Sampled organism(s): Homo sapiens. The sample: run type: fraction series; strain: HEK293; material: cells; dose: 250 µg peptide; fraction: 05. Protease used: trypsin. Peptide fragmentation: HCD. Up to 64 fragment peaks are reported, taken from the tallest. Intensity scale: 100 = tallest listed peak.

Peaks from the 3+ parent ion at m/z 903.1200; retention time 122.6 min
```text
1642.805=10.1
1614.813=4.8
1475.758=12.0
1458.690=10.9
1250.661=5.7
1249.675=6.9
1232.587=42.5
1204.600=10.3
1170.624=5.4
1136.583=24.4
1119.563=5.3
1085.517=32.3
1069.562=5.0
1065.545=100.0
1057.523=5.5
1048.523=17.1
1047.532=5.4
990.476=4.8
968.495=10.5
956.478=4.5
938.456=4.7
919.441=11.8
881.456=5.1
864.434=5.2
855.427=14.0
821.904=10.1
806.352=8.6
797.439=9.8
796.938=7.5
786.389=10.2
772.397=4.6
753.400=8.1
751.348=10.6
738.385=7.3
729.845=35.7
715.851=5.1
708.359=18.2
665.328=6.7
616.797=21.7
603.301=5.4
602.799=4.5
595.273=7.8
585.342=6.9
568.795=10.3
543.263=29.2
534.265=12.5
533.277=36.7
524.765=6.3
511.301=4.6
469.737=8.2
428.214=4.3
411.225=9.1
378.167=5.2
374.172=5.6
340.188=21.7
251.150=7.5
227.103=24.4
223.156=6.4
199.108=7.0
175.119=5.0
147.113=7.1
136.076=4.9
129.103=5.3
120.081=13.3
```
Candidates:
#1 DRHWLFTEFPELAPSQNQNHLK - 0.99
Mods: none
Molecular formula: C123H179N35O35
Calculated mass: 2706.3303 Da
Error: +2.9 ppm
Cleavages seen: 15 of 21
Measured neutral mass: 2706.338 Da
Ion assignments: y1 at 147.113; y4 at 511.301; y6 at 753.400; y7 at 881.456; y8 at 968.495; y9 at 1065.545; y9(2+) at 533.277; y10 at 1136.583; y10(2+) at 568.795; y11 at 1249.675; y13 at 1475.758; y13(2+) at 738.385; b4 at 595.273; b5 at 708.359; b6 at 855.427; b6(2+) at 428.214; b7 at 956.478; b8 at 1085.517; b8(2+) at 543.263; b9 at 1232.587; b9(2+) at 616.797; b10(2+) at 665.328; b11 at 1458.690; b11(2+) at 729.845; b12(2+) at 786.389; b13 at 1642.805; b13(2+) at 821.904; y1-18 at 129.103; y7-17 at 864.434; y9-18 at 1047.532; y9-17 at 1048.523; y9-17(2+) at 524.765; y10-17 at 1119.563; b7-18 at 938.456; b7-18(2+) at 469.737; a8 at 1057.523; a9 at 1204.600; a13 at 1614.813; PE-28 internal at 199.108; HL-28 internal at 223.156; PE internal at 227.103; HL internal at 251.150; PEL internal at 340.188; EFP internal at 374.172; FTE internal at 378.167; PELA internal at 411.225; immonium F at 120.081